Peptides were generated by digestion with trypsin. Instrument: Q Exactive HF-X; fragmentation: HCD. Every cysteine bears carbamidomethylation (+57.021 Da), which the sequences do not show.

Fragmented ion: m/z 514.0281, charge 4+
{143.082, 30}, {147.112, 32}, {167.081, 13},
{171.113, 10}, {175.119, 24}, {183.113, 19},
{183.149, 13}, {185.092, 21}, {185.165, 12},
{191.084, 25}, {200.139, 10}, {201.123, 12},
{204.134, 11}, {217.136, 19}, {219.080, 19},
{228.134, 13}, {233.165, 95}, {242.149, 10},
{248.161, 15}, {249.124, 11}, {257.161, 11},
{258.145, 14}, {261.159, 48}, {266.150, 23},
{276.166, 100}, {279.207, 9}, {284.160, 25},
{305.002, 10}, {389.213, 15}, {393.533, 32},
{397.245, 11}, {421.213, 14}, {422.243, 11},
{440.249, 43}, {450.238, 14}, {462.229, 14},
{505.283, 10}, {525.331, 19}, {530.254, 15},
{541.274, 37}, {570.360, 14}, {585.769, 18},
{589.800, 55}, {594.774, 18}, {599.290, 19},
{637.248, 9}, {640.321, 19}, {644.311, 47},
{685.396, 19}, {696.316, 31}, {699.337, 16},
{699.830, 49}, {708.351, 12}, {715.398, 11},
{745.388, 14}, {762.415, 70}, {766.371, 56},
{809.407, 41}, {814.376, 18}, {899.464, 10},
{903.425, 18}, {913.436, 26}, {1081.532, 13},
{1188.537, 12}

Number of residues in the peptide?
Its length is 17 residues.

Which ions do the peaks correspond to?
147.112 y1 +K; 389.213 y3 +NQ; 762.415 y6 +PYL; 899.464 y7 +H; 450.238 y7(2+); 530.254 y8(2+) +C; 1188.537 y9 +E; 594.774 y9(2+); 644.311 y10(2+) +V; 525.331 b5; 257.161 y2-H2O; 258.145 y2-NH3; 745.388 y6-NH3; 585.769 y9-H2O(2+); 699.337 y11-H2O(2+); 699.830 y11-NH3(2+); 266.150 int PSV-H2O; 284.160 int PSV; 397.245 int PSVL

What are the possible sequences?
IKPSVLQVECHPYLNQK, almost certain, 99%

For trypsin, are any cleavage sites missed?
There are none.

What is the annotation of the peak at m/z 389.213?
The signal at m/z 389.213 is annotated y3: the last 3 residues (NQK), charge 1+.